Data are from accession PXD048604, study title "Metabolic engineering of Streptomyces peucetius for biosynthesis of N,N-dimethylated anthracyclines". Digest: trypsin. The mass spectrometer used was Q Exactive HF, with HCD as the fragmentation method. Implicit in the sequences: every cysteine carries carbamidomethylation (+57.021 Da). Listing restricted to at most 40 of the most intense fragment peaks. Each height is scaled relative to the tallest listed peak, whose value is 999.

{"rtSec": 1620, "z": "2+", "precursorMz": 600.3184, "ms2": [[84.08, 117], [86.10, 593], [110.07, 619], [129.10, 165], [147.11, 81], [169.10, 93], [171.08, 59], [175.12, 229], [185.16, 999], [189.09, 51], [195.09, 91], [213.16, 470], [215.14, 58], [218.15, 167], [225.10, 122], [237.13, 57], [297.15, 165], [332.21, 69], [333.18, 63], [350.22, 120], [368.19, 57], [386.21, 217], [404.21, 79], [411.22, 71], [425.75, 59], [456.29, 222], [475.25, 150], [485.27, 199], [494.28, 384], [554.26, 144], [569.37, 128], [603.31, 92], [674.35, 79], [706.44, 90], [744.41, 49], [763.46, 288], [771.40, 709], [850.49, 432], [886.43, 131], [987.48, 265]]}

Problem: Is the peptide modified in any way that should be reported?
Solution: No, none to report.

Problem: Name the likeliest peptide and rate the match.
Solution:
#1 VLTDPAQAADAK - secure

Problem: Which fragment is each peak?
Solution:
84.08: immonium K-NH3
86.10: immonium L/I
129.10: y1-H2O
147.11: y1
169.10: int PA
185.16: a2
213.16: b2
215.14: int LT
218.15: y2
297.15: int PAQ
333.18: y3
368.19: int PAQA
386.21: y8++
404.21: y4
411.22: b4-H2O
475.25: y5
554.26: int PAQAAD
603.31: y6
674.35: y7
771.40: y8
886.43: y9
987.48: y10
Probable second peptide in the scan: LVHSGHLPAIR/2 at m/z 600.36, with y1 175.12, b3 350.22, y4 456.29, y5 569.37, y6 706.44, y7 763.46, y8 850.49